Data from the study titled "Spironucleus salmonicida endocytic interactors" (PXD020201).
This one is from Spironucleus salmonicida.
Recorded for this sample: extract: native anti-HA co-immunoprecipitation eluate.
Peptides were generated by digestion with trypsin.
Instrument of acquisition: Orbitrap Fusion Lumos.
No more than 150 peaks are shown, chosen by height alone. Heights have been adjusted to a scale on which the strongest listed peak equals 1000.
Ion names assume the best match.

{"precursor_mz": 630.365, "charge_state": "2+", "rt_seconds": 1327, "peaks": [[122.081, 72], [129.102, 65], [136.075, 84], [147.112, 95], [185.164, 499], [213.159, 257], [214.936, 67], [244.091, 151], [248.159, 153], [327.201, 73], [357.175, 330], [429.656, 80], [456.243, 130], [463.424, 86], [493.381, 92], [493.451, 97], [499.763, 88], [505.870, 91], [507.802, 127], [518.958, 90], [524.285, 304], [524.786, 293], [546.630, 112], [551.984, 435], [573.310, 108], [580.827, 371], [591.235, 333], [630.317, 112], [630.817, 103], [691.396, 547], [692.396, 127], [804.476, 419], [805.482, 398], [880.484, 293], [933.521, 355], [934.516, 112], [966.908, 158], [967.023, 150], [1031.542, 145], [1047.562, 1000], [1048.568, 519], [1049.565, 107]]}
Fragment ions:
| m/z | ion |
|---|---|
| 147.112 | y1 +K |
| 248.159 | y2 +T |
| 691.396 | y6 |
| 804.476 | y7 +L |
| 933.521 | y8 +E |
| 1047.562 | y9 +N |
| 524.285 | y9(2+) |
| 580.827 | y10(2+) +L |
| 213.159 | b2 +VL |
| 327.201 | b3 +N |
| 456.243 | b4 +E |
| 129.102 | y1-H2O |
| 185.164 | a2 |
| 244.091 | int NE |
| 357.175 | int LNE |
| 524.786 | y9(2+)+i |
| 692.396 | y6+i |
| 805.482 | y7+i |
| 1048.568 | y9+i |
| 1049.565 | y9+2i |
ID: VLNELSDKITK, probability 99%
PTMs: none; Elemental formula: C55H98N14O19; Matched intensity: 67%; From protein: signal-recognition-particle GTPase (SS50377_17855, V6LFQ9); Species: Spironucleus salmonicida; Order taken from the database: S6-I9